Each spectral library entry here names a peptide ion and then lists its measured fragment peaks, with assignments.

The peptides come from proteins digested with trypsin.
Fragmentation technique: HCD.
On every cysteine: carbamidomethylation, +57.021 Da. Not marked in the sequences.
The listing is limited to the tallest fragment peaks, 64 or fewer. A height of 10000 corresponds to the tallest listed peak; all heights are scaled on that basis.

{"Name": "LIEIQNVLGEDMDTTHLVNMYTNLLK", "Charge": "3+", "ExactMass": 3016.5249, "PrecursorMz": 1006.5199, "MZ": [214.119, 215.139, 225.124, 227.176, 229.155, 242.151, 243.109, 243.134, 260.197, 325.152, 342.175, 353.182, 356.221, 371.191, 438.236, 455.261, 469.306, 484.277, 487.325, 566.292, 567.282, 584.302, 588.375, 680.363, 697.385, 751.436, 810.476, 882.475, 897.448, 954.964, 996.515, 1000.396, 1019.480, 1047.997, 1095.589, 1096.575, 1104.539, 1105.039, 1114.505, 1154.073, 1202.586, 1208.673, 1211.099, 1212.558, 1213.543, 1266.625, 1268.102, 1275.625, 1331.664, 1345.749, 1346.734, 1387.660, 1396.173, 1396.695, 1397.175, 1400.639, 1446.785, 1447.785, 1548.835, 1662.852, 1663.840, 1835.821, 1909.918, 2094.977], "rel": [1137, 2527, 1438, 9526, 8730, 1615, 2019, 2100, 2068, 1251, 1476, 1578, 10000, 1014, 956, 1205, 1464, 1114, 1453, 1387, 1198, 2034, 1373, 1107, 1295, 1768, 1390, 1333, 1299, 1323, 3320, 1467, 1045, 5571, 3481, 2612, 4839, 7271, 955, 2295, 1031, 2563, 2305, 1466, 1223, 2289, 1704, 1321, 1053, 2639, 2136, 1332, 1234, 1267, 1444, 1132, 969, 980, 1260, 988, 1221, 946, 1010, 1522], "ann": ["NV internal", "IE-CO internal", "IE-H2O internal", "b2", "", "IQ internal", "QN internal", "IE internal", "y2", "", "QNV internal", "EIQ-H2O internal", "b3", "EIQ internal", "", "IQNV internal", "b4", "IEIQ internal", "y4", "", "", "", "y5", "", "", "y6", "b7", "y7", "y15^2+", "y16^2+", "y8", "", "y17^2+", "y18^2+", "y9", "", "y19^2+", "y19^2+ M+1", "", "y20^2+", "y21-NH3^2+", "y10", "y21^2+", "", "", "y22-NH3^2+", "", "", "y23^2+", "", "", "y24-NH3^2+", "y24^2+", "", "", "", "y12", "y12 M+1", "", "y14", "", "", "", "y18"]}
Confidence in the match: 99%

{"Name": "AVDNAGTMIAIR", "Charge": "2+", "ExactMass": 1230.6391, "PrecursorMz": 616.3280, "MZ": [86.097, 101.072, 102.056, 110.072, 120.081, 127.087, 129.103, 130.087, 136.076, 141.066, 143.118, 147.113, 155.082, 158.093, 171.113, 173.092, 175.119, 185.056, 189.087, 217.082, 227.139, 230.077, 246.182, 272.161, 284.124, 286.140, 301.114, 317.219, 355.163, 359.240, 383.155, 400.181, 413.222, 416.287, 447.191, 471.220, 472.326, 481.272, 500.258, 522.792, 531.795, 546.256, 558.307, 585.225, 602.349, 603.364, 607.323, 645.326, 678.420, 703.399, 704.412, 716.362, 743.424, 748.289, 761.434, 807.465, 832.472, 864.484, 879.398, 882.442, 946.514, 961.536, 1044.511, 1061.542], "rel": [2544, 1183, 497, 1959, 2593, 578, 1018, 979, 1676, 582, 10000, 1882, 1227, 632, 7739, 703, 3293, 514, 736, 552, 507, 1730, 1041, 725, 1088, 1169, 1105, 921, 720, 1530, 528, 539, 518, 690, 709, 973, 1002, 4534, 731, 944, 804, 900, 656, 707, 696, 1979, 599, 637, 812, 614, 1514, 832, 518, 1570, 6836, 560, 2566, 2007, 534, 831, 1871, 2615, 1100, 3601], "ann": ["Imm-L/I", "", "", "", "", "", "", "", "", "", "a2", "", "", "y1-NH3", "b2", "", "y1", "", "", "", "", "DN internal", "", "", "", "b3", "DNA internal", "", "", "y3", "b4-NH3", "b4", "", "", "", "b5", "y4", "", "", "", "", "", "", "", "", "y5", "parent-H2O^2+", "", "", "", "y6", "", "y7-H2O", "", "y7", "", "y8", "", "", "", "y9", "", "y10-NH3", "y10"]}
Confidence in the match: 99%